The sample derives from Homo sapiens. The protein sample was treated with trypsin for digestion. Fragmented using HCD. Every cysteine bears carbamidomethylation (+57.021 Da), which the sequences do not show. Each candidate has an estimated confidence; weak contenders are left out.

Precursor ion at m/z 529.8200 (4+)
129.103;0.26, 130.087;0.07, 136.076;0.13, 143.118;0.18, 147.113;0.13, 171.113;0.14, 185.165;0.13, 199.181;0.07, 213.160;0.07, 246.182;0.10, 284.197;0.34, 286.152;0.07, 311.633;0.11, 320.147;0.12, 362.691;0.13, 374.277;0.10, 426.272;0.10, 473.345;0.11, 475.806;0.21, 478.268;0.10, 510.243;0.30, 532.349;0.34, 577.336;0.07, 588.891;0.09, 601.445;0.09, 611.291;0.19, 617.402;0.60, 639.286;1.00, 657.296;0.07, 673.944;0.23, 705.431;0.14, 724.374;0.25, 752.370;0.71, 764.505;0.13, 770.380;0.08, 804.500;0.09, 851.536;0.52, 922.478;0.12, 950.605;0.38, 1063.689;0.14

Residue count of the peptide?
Its length is 19 residues.

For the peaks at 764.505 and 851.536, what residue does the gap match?
Delta = 87.031; match: serine (S) (residue mass 87.032).

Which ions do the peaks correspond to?
147.113 = y1, 246.182 = y2, 374.277 = y3, 473.345 = y4, 601.445 = y5, 764.505 = y6, 851.536 = y7, 426.272 = y7(2+), 950.605 = y8, 475.806 = y8(2+), 1063.689 = y9, 532.349 = y9(2+), 588.891 = y10(2+), 617.402 = y11(2+), 673.944 = y12(2+), 657.296 = b6, 770.380 = b7, 129.103 = y1-H2O, 130.087 = y1-NH3, 510.243 = b5-H2O, 639.286 = b6-H2O, 320.147 = b6-H2O(2+), 752.370 = b7-H2O, 922.478 = b9-H2O, 143.118 = internal LG-CO, 171.113 = internal LG, 185.165 = internal IV-CO, 213.160 = internal IV, 284.197 = internal ILG, 286.152 = internal RE, 478.268 = internal VSYK, 136.076 = immonium Y

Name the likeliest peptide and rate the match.
EGANREILGIIVSYKVKVK
How sure: very strong, 99%

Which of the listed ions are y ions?
y1, y2, y3, y4, y5, y6, y7, y8, y9, y10, y11 and y12.

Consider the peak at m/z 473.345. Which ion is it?
For m/z 473.345, the assignment is y4: the last 4 residues (VKVK), charge 1+.

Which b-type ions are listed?
b6 and b7.

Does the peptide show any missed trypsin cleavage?
3, namely after R5, K15 and K17.